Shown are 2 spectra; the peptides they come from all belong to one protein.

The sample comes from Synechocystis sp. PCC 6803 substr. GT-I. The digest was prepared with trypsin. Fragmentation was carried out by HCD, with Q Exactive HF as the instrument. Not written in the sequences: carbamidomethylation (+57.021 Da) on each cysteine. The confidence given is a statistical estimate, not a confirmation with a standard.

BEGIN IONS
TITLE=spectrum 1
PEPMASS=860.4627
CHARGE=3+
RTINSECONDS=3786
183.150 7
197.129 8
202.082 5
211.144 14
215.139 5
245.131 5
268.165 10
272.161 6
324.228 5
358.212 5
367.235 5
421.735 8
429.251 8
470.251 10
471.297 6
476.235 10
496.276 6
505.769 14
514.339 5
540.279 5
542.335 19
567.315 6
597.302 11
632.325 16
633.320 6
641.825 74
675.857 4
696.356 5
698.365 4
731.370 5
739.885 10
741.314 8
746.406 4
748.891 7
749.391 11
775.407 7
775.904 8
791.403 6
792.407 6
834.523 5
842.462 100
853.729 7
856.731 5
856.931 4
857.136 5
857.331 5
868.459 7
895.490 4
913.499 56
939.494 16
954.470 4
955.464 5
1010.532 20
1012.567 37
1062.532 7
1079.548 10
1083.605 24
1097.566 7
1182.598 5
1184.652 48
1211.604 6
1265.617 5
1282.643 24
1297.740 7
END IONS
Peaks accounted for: 183.150 = a2; 197.129 = IT-H2O internal; 202.082 = SN internal; 211.144 = b2; 215.139 = IT internal; 268.165 = VAP internal; 272.161 = TAV internal; 324.228 = b3; 358.212 = PLF internal; 367.235 = PLGV internal; 421.735 = y8²⁺; 429.251 = PLFA internal; 471.297 = b4; 476.235 = y4; 496.276 = PLGVE internal; 514.339 = a5; 542.335 = b5; 567.315 = PLGVEA internal; 632.325 = y6; 842.462 = y8; 868.459 = b8; 895.490 = y9-H2O; 913.499 = y9; 939.494 = b9; 1010.532 = b10; 1012.567 = y10; 1079.548 = b11-H2O; 1083.605 = y11; 1097.566 = b11; 1184.652 = y12; 1211.604 = b12; 1265.617 = b13-NH3; 1282.643 = b13; 1297.740 = y13
Candidate peptides: {"LPLFAPDNAASNAITAVAPLGVEAEK": "98%"}

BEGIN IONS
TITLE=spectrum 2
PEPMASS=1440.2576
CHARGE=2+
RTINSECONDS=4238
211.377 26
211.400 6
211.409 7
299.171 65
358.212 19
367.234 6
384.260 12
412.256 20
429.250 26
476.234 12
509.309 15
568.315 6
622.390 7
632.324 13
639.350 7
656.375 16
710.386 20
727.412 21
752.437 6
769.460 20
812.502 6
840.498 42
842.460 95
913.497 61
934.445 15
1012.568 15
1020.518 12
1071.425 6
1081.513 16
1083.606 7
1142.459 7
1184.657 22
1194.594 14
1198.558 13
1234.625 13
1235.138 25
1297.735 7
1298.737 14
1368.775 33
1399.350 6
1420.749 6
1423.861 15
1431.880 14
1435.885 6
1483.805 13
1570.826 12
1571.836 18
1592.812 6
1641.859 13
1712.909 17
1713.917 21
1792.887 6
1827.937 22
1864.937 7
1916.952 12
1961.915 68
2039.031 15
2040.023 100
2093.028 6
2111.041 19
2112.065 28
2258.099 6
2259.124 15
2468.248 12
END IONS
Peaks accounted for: 299.171 = b3; 358.212 = PLF internal; 367.234 = PLGV internal; 384.260 = a4; 412.256 = b4; 429.250 = PLFA internal; 476.234 = y4; 509.309 = b5; 622.390 = b6; 632.324 = y6; 752.437 = b7-NH3; 769.460 = b7; 812.502 = a8; 840.498 = b8; 842.460 = y8; 913.497 = y9; 1012.568 = y10; 1020.518 = y21²⁺; 1083.606 = y11; 1184.657 = y12; 1234.625 = y25²⁺; 1297.735 = y13; 1368.775 = y14; 1483.805 = y15; 1570.826 = y16; 1571.836 = y16 iso1; 1641.859 = y17; 1712.909 = y18; 1713.917 = y18 iso1; 1827.937 = y19; 2040.023 = y21; 2093.028 = y22-H2O; 2111.041 = y22; 2258.099 = y23; 2468.248 = y25
Candidate peptides: {"ALNLPLFAPDN[Deamidated]AASN[Deamidated]AITAVAPLGVEAEK": "98%"}

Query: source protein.
Soluble hydrogenase 42 kD subunit (sll1559, P74281).

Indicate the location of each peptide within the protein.
ALNLPLFAPDNAASNAITAVAPLGVEAEK (283-311), LPLFAPDNAASNAITAVAPLGVEAEK (286-311).

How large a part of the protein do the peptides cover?
29 of its 384 residues (8%).